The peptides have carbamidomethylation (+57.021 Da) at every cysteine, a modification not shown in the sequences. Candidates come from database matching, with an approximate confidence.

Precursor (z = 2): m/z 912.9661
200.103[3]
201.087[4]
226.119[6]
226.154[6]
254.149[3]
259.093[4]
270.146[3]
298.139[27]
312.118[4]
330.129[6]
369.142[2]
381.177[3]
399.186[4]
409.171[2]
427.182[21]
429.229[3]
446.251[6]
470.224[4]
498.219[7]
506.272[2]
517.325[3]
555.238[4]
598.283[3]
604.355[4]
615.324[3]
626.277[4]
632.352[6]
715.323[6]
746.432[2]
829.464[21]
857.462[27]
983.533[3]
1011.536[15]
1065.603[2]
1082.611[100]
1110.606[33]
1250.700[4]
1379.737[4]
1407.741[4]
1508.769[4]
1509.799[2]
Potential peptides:
1) AAFRVSPQPGVPAEEAGAA	strong
Modified residues: none
Formula: C80H125N23O26
Precursor mass error: +0.6 ppm
Matched intensity: 83%
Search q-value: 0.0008
Measured neutral mass: 1823.918 Da
Residues whose order the peaks leave open: A1-R4, V5-S6, P7-Q8, P9-G10, P12-E14, E15-A19
Peak identities:
- 715.323: y8
- 446.251: b4
- 632.352: b6
- 857.462: b8
- 1011.536: b10
- 506.272: b10^2
- 1110.606: b11
- 1407.741: b14
- 200.103: y3-H2O
- 429.229: b4-NH3
- 615.324: b6-NH3
- 604.355: a6
- 829.464: a8
- 1082.611: a11
- 1379.737: a14
- 254.149: internal PGV
- 298.139: internal PAE
- 312.118: internal AEE-H2O
- 330.129: internal AEE
- 427.182: internal PAEE
- 498.219: internal PAEEA
- 555.238: internal PAEEAG

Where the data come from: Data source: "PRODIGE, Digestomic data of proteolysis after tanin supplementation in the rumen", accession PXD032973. Sampled organism(s): Medicago x varia. Sample preparation did not include digestion with a protease.